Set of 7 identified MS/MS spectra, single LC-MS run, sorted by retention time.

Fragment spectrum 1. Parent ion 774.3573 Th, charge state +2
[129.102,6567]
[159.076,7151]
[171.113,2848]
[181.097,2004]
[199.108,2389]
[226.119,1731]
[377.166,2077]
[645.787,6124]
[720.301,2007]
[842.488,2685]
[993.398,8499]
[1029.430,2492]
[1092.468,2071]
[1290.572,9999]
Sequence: SAVPTVGSEVDEDKD [0.90]
Mass error: +0.1 ppm
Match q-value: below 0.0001
Source protein: 30S ribosomal protein S16 (rps16, B3IWG3)
Taxon: Solanum lycopersicum
Stretches of unproven order: S1-A2, P4-T5, G7-E9, V10-E12, D13-D15
Fragment annotation:
[129.102,6567] unknown
[159.076,7151] b2
[171.113,2848] internal AV
[181.097,2004] internal PT-H2O
[199.108,2389] internal PT
[226.119,1731] unknown
[377.166,2077] y3
[645.787,6124] y12²⁺
[720.301,2007] y6
[842.488,2685] unknown
[993.398,8499] y9
[1029.430,2492] unknown
[1092.468,2071] y10
[1290.572,9999] y12

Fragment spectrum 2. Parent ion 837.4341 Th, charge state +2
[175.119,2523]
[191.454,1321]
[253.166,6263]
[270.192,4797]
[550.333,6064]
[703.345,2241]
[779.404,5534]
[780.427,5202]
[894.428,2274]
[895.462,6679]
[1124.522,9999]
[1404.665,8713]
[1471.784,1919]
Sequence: IRPAVQDDGGDIVYR [0.90]
Mass error: +0.2 ppm
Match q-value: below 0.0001
Source protein: Scaffold protein Nfu/NifU N-terminal domain-containing protein (LOC101245903, A0A3Q7IQT6)
Taxon: Solanum lycopersicum
Stretches of unproven order: I1-R2, P3-D7, G9-D11, I12-Y14
Fragment annotation:
[175.119,2523] y1
[191.454,1321] unknown
[253.166,6263] b2-NH3
[270.192,4797] b2
[550.333,6064] y4
[703.345,2241] unknown
[779.404,5534] y7
[780.427,5202] b7
[894.428,2274] y8
[895.462,6679] b8
[1124.522,9999] b11
[1404.665,8713] y13
[1471.784,1919] unknown

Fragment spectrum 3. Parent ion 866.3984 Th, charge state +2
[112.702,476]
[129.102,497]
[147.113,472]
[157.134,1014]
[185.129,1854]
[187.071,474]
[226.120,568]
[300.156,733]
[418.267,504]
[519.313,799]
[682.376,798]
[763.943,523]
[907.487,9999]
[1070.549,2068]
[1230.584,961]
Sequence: LADSDC[Carbamidomethyl]YPQYTASLK [0.99]
Mass error: +0.1 ppm
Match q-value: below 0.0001
Source protein: CHCH domain-containing protein (LOC101250734, A0A3Q7EJL5)
Taxon: Solanum lycopersicum
Stretches of unproven order: L1-A2, S4-D5, P8-Q9, A12-L14
Fragment annotation:
[112.702,476] unknown
[129.102,497] y1-H2O
[147.113,472] y1
[157.134,1014] a2
[185.129,1854] b2
[187.071,474] internal AD
[226.120,568] internal PQ
[300.156,733] b3
[418.267,504] y4
[519.313,799] y5
[682.376,798] y6
[763.943,523] unknown
[907.487,9999] y8
[1070.549,2068] y9
[1230.584,961] y10

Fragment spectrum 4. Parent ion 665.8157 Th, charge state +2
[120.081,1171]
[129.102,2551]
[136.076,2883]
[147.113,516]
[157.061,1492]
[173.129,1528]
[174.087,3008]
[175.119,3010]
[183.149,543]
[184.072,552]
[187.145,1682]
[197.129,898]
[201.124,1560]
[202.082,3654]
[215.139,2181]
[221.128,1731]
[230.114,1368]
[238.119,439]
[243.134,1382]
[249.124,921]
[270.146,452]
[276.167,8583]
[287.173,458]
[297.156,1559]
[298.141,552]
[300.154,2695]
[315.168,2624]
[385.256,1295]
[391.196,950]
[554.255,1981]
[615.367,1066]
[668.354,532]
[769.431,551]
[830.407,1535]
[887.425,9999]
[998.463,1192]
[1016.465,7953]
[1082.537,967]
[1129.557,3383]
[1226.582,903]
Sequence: NSLEGYIYDTR [0.99]
Mass error: -2.4 ppm
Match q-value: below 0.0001
Source protein: Heat shock 70 kDa protein 17 (A0A3Q7I6P6)
Taxon: Solanum lycopersicum
Stretches of unproven order: N1-S2, Y6-I7
Fragment annotation:
[120.081,1171] unknown
[129.102,2551] unknown
[136.076,2883] imm Y
[147.113,516] unknown
[157.061,1492] unknown
[173.129,1528] internal SL-CO
[174.087,3008] a2
[175.119,3010] y1
[183.149,543] unknown
[184.072,552] b2-H2O
[187.145,1682] unknown
[197.129,898] unknown
[201.124,1560] internal SL
[202.082,3654] b2
[215.139,2181] internal LE-CO
[221.128,1731] unknown
[230.114,1368] unknown
[238.119,439] unknown
[243.134,1382] internal LE
[249.124,921] unknown
[270.146,452] unknown
[276.167,8583] y2
[287.173,458] a3
[297.156,1559] b3-H2O
[298.141,552] b3-NH3
[300.154,2695] internal LEG
[315.168,2624] b3
[385.256,1295] unknown
[391.196,950] y3
[554.255,1981] y4
[615.367,1066] unknown
[668.354,532] unknown
[769.431,551] unknown
[830.407,1535] y6
[887.425,9999] y7
[998.463,1192] y8-H2O
[1016.465,7953] y8
[1082.537,967] unknown
[1129.557,3383] y9
[1226.582,903] unknown

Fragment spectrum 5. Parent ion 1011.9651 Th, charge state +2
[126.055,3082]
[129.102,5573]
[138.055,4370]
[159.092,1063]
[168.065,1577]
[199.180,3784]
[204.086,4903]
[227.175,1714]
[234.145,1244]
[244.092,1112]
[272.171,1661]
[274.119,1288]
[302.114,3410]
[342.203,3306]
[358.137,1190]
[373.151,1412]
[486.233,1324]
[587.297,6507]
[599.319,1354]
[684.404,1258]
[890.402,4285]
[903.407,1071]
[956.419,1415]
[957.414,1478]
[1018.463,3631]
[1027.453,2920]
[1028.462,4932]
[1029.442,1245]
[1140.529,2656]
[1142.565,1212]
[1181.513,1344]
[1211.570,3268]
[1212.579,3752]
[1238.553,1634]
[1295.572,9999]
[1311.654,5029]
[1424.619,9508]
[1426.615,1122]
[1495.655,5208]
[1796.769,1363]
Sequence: LIDWAEGGYQTSDSPMPR [0.99]
Mass error: +0.2 ppm
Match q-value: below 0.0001
Source protein: AMP-dependent synthetase/ligase domain-containing protein (LOC101244443, A0A3Q7ITB3)
Taxon: Solanum lycopersicum
Stretches of unproven order: T11-D13, S14-M16, P17-R18
Fragment annotation:
[126.055,3082] unknown
[129.102,5573] unknown
[138.055,4370] unknown
[159.092,1063] imm W
[168.065,1577] unknown
[199.180,3784] a2
[204.086,4903] unknown
[227.175,1714] b2
[234.145,1244] unknown
[244.092,1112] internal EGG
[272.171,1661] y2
[274.119,1288] internal DW-CO
[302.114,3410] internal DW
[342.203,3306] b3
[358.137,1190] unknown
[373.151,1412] internal DWA
[486.233,1324] internal IDWA
[587.297,6507] y5
[599.319,1354] b5
[684.404,1258] unknown
[890.402,4285] y8
[903.407,1071] unknown
[956.419,1415] unknown
[957.414,1478] unknown
[1018.463,3631] y9
[1027.453,2920] unknown
[1028.462,4932] unknown
[1029.442,1245] unknown
[1140.529,2656] unknown
[1142.565,1212] unknown
[1181.513,1344] y10
[1211.570,3268] unknown
[1212.579,3752] unknown
[1238.553,1634] y11
[1295.572,9999] y12
[1311.654,5029] unknown
[1424.619,9508] y13
[1426.615,1122] unknown
[1495.655,5208] y14
[1796.769,1363] y16
Likely also present: IKNENIVAIASGANMDFSK/2 at m/z 1011.52, with y2 234.145, y9 956.419, y10 1027.453, y11 1140.529, y12 1211.570

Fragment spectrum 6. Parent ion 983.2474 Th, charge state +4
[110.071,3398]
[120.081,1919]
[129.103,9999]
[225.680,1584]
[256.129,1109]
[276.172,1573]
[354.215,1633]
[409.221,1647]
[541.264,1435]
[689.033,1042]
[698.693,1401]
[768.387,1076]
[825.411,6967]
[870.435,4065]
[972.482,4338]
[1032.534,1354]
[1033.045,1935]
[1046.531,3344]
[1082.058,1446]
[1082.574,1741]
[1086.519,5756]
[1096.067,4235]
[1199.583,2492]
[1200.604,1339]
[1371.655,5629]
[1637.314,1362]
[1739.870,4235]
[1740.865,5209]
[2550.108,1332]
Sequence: FKGPNIPDLYLSHNSLTGHVPASLGDLNFSTLDFSR [0.90]
Mass error: -3.6 ppm
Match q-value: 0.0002
Stretches of unproven order: F1-K2, G3-I6, P7-H19, P21-L24, G25-L27, S30-D33, F34-R36
Fragment annotation:
[110.071,3398] imm H
[120.081,1919] imm F
[129.103,9999] unknown
[225.680,1584] unknown
[256.129,1109] internal PAS
[276.172,1573] b2
[354.215,1633] unknown
[409.221,1647] y3
[541.264,1435] internal PASLGD
[689.033,1042] unknown
[698.693,1401] unknown
[768.387,1076] unknown
[825.411,6967] y7
[870.435,4065] y16²⁺
[972.482,4338] y8
[1032.534,1354] unknown
[1033.045,1935] unknown
[1046.531,3344] b19²⁺
[1082.058,1446] unknown
[1082.574,1741] unknown
[1086.519,5756] y9
[1096.067,4235] b20²⁺
[1199.583,2492] unknown
[1200.604,1339] unknown
[1371.655,5629] y12
[1637.314,1362] y30²⁺
[1739.870,4235] y16
[1740.865,5209] y16 isotope
[2550.108,1332] unknown

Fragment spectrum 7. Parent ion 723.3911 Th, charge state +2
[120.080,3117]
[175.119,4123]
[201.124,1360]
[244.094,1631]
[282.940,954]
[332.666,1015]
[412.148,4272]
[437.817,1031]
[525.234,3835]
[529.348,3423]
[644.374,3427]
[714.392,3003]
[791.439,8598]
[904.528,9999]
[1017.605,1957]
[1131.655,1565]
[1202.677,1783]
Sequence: QDANLLFDILQR [0.99]
Mass error: +0.2 ppm
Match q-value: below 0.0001
Source protein: Adenylyl cyclase (LOC101251903, A0A3Q7H945)
Taxon: Solanum lycopersicum
Stretches of unproven order: Q1-D2, I9-Q11
Fragment annotation:
[120.080,3117] imm F
[175.119,4123] y1
[201.124,1360] unknown
[244.094,1631] b2
[282.940,954] unknown
[332.666,1015] unknown
[412.148,4272] b4-NH3
[437.817,1031] unknown
[525.234,3835] b5-NH3
[529.348,3423] y4
[644.374,3427] y5
[714.392,3003] p-H2O²⁺
[791.439,8598] y6
[904.528,9999] y7
[1017.605,1957] y8
[1131.655,1565] y9
[1202.677,1783] unknown

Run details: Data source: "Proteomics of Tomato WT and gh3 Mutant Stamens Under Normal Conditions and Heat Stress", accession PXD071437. This sample is of Solanum lycopersicum origin. Proteomes of tomato Micro-Tom wild type and gh3 mutant stamens are compared. Stamens from 10 mm buds were sampled under normal conditions and after 5 days of heat stress. The design tests genotype and heat effects. Experimental condition: strain: Micro-Tom; material: stamens from 10 mm floral buds. Protein cleavage by trypsin. Mass spectrometer: Q Exactive.